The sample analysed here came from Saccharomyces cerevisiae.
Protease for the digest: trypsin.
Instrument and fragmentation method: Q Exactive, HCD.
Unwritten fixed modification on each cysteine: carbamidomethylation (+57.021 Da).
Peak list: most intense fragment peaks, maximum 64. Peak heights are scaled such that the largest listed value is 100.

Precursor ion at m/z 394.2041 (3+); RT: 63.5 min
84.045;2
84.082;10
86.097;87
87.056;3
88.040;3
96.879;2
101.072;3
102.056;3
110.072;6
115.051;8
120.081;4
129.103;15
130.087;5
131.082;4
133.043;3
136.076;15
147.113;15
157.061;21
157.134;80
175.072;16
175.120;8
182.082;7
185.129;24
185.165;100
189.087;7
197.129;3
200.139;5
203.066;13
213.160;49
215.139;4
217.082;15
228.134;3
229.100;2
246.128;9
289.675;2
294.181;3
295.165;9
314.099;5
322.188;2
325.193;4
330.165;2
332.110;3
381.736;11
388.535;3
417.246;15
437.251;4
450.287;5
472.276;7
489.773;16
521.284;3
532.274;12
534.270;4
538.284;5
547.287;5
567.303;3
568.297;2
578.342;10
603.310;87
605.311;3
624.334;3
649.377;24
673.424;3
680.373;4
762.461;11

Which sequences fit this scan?
SDSEIAQFRK (0.98)

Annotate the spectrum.
84.045 [imm E-H2O], 84.082 [imm K-NH3], 86.097 [imm L/I], 88.040 [imm D], 101.072 [imm Q], 102.056 [imm E], 120.081 [imm F], 129.103 [y1-H2O], 130.087 [y1-NH3], 147.113 [y1], 175.072 [a2], 203.066 [b2], 289.675 [y4++], 314.099 [DSE-H2O internal], 325.193 [y5++], 330.165 [SEI internal], 332.110 [DSE internal], 381.736 [y6++], 437.251 [y7-H2O++], 450.287 [y3], 489.773 [y8++], 538.284 [y9-H2O++], 547.287 [y9++], 578.342 [y4], 649.377 [y5], 762.461 [y6]

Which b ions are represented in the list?
b2.

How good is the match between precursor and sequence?
A theoretical m/z of 394.2034 puts the error at +1.8 ppm.